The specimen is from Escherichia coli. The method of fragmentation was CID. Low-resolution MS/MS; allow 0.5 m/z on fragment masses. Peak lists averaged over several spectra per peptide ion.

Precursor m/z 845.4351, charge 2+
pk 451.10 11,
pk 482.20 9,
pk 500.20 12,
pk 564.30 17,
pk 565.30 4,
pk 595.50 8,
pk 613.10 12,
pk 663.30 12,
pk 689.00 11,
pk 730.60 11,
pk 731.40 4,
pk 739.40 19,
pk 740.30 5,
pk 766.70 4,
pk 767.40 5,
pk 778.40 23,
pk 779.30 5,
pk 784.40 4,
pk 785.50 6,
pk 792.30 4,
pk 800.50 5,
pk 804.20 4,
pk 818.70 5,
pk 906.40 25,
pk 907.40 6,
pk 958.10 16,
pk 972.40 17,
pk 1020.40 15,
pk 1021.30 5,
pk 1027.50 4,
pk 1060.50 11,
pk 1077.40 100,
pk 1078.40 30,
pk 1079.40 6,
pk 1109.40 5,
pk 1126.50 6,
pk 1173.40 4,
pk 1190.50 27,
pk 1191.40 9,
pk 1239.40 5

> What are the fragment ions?
y3 +M(ox)ER (451.10); y4 +L (564.30); y5 +V (663.30); y6 +D (778.40); y8 +GA (906.40); y9 +N (1020.40); y10 +G (1077.40); y11 +I (1190.50); y12++ +W (689.00); y13++ +T (739.40); b4 (500.20); b7 +IGN (784.40); b10 +GAD (1027.50); b11 +V (1126.50); y11-NH3 (1173.40); b4-H2O (482.20); b7-NH3 (767.40); b11-NH3 (1109.40); y4 isotope (565.30); y6 isotope (779.30); y8 isotope (907.40); y9 isotope (1021.30); y10 isotope (1078.40); y11 isotope (1191.40)

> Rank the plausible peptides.
VITWIGNGADVLM(ox)ER
Confidence: secure, 99%
Other contenders: n/a

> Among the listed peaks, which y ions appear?
y3, y4, y5, y6, y8, y9, y10, y11, y12 and y13.

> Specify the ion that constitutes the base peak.
The ion y10 accounts for m/z 1077.40: the last 10 residues (GNGADVLMER), charge 1+.